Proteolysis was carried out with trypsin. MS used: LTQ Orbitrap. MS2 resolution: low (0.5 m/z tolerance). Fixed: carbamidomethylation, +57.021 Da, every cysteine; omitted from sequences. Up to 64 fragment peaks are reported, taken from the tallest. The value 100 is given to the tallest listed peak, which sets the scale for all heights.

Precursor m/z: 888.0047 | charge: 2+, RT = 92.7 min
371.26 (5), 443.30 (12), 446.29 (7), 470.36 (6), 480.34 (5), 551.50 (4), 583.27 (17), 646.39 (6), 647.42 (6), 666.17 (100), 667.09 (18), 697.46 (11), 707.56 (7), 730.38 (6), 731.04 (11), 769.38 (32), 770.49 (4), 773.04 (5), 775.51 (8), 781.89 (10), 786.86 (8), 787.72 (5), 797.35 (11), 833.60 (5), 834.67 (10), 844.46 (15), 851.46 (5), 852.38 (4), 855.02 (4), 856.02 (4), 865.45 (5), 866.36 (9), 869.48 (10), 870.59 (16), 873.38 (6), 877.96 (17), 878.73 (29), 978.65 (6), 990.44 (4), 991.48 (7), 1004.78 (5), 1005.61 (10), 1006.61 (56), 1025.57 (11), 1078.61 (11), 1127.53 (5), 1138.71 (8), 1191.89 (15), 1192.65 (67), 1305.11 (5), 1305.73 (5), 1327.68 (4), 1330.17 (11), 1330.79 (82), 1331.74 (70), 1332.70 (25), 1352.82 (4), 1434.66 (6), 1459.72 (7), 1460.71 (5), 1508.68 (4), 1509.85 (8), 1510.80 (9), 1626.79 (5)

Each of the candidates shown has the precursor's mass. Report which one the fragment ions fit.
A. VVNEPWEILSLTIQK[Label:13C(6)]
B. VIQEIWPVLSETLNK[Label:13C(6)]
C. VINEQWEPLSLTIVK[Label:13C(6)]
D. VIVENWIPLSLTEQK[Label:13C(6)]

Answer: B
Ion types: b and y; matched: 1 for A, 12 for B, 5 for C and 1 for D.

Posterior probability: 0.99
Peak annotations:
  446.29 y(8)-H2O^2+
  470.36 b(4)
  583.27 b(5)
  697.46 y(6)
  769.38 b(6)
  770.49 b(6) M+1
  773.04 y(13)-H2O^2+
  781.89 y(13)^2+
  866.36 b(7)
  878.73 precursor-H2O^2+
  1006.61 y(9)
  1078.61 b(9)
  1192.65 y(10)
  1305.73 y(11)
  1434.66 y(12)
  1508.68 b(13)